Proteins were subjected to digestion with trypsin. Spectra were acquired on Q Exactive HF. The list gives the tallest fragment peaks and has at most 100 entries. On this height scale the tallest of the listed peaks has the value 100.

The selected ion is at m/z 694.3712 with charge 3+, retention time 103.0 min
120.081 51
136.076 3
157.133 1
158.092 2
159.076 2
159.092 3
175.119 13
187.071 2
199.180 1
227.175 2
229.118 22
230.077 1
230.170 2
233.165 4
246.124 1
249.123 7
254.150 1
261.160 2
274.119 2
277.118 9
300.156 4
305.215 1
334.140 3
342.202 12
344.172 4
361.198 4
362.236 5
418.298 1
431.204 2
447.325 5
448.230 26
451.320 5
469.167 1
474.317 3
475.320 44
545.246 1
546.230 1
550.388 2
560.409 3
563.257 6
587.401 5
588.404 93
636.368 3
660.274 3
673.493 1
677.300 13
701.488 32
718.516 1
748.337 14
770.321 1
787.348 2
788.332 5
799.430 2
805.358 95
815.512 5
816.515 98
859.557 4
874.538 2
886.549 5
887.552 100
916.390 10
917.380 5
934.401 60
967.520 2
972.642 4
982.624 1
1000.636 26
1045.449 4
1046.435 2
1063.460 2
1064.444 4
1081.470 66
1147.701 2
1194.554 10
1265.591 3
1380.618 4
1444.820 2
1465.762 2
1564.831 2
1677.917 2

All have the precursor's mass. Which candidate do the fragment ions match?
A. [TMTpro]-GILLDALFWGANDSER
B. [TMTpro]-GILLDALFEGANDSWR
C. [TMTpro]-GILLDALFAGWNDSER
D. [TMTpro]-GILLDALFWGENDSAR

B, i.e. [TMTpro]-GILLDALFEGANDSWR. Per candidate, the matched b and y ions number 14 for A, 20 for B, 14 for C and 14 for D.

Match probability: 0.99
Annotation: {"F immonium": 120.081, "y1-NH3": 158.092, "internal DA-CO": 159.076, "W immonium": 159.092, "y1": 175.119, "internal DA": 187.071, "internal IL-CO": 199.180, "internal IL": 227.175, "internal LD": 229.118, "internal ND": 230.077, "internal LF-CO": 233.165, "internal SW-CO": 246.124, "internal FE-CO": 249.123, "internal LF": 261.160, "internal SW": 274.119, "internal FE": 277.118, "internal LDA": 300.156, "intact tag": 305.215, "internal FEG": 334.140, "internal LLD": 342.202, "y2-NH3": 344.172, "y2": 361.198, "b1": 362.236, "y3-NH3": 431.204, "a2": 447.325, "y3": 448.230, "b2": 475.320, "y4-H2O": 545.246, "y4-NH3": 546.230, "a3": 560.409, "y4": 563.257, "b3": 588.404, "y5-NH3": 660.274, "a4": 673.493, "y5": 677.300, "b4": 701.488, "y6": 748.337, "y7-H2O": 787.348, "y7-NH3": 788.332, "y7": 805.358, "b5": 816.515, "a6": 859.557, "b6": 887.552, "y8-H2O": 916.390, "y8-NH3": 917.380, "y8": 934.401, "a7": 972.642, "b7-H2O": 982.624, "b7": 1000.636, "y9-H2O": 1063.460, "y9-NH3": 1064.444, "y9": 1081.470, "b8": 1147.701, "y10": 1194.554, "y11": 1265.591, "y12": 1380.618}